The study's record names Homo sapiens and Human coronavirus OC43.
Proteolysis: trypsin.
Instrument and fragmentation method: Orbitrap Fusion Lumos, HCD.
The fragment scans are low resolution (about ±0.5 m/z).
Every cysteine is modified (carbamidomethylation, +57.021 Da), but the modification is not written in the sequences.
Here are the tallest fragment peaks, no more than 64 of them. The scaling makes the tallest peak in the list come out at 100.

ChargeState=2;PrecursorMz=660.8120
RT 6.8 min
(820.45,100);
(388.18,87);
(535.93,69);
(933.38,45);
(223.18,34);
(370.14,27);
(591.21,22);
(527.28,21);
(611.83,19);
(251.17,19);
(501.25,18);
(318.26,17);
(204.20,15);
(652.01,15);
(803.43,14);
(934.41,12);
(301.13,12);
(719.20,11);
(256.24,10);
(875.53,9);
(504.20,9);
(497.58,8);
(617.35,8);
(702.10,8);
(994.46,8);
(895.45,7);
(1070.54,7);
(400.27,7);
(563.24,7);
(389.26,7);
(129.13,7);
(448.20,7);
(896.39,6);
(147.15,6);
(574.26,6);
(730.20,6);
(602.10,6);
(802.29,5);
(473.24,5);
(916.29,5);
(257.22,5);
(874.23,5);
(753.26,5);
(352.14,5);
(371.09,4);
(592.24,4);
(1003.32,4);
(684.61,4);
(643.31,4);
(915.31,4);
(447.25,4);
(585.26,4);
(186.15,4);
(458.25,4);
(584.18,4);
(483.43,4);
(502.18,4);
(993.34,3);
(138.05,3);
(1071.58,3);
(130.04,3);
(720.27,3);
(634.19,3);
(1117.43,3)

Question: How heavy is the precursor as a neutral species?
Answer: Using (m/z − 1.00728) × 2, the mass is 1319.609 Da.

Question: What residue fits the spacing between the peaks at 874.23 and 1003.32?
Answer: Observed 129.09, residue mass 129.04, matched to glutamate (E).

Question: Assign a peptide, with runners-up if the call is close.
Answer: SYHITQSGENGK
Confidence in the match: very strong
Next best: -

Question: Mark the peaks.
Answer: y1 = 147.15 | y2 = 204.20 | y3 = 318.26 | y4 = 447.25 | y5 = 504.20 | y6 = 591.21 | y7 = 719.20 | y8 = 820.45 | y9 = 933.38 | y10 = 1070.54 | y10++ = 535.93 | y11++ = 617.35 | b2 = 251.17 | b3 = 388.18 | b4 = 501.25 | b6 = 730.20 | b8 = 874.23 | b9 = 1003.32 | b10 = 1117.43 | y1-H2O = 129.13 | y2-H2O = 186.15 | y3-NH3 = 301.13 | y8-H2O = 802.29 | y8-NH3 = 803.43 | b3-H2O = 370.14 | b4-H2O = 483.43 | b5-H2O = 584.18 | a2 = 223.18 | a4 = 473.24 | p-H2O++ = 652.01 | b3-H2O iso1 = 371.09 | b3 iso1 = 389.26 | b4 iso1 = 502.18 | y6 iso1 = 592.24 | y7 iso1 = 720.27 | y9 iso1 = 934.41 | y10 iso1 = 1071.58

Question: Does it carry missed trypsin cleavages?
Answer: Zero missed sites.

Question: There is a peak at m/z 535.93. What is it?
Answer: The ion y10++ accounts for m/z 535.93: the last 10 residues (HITQSGENGK), charge 2+.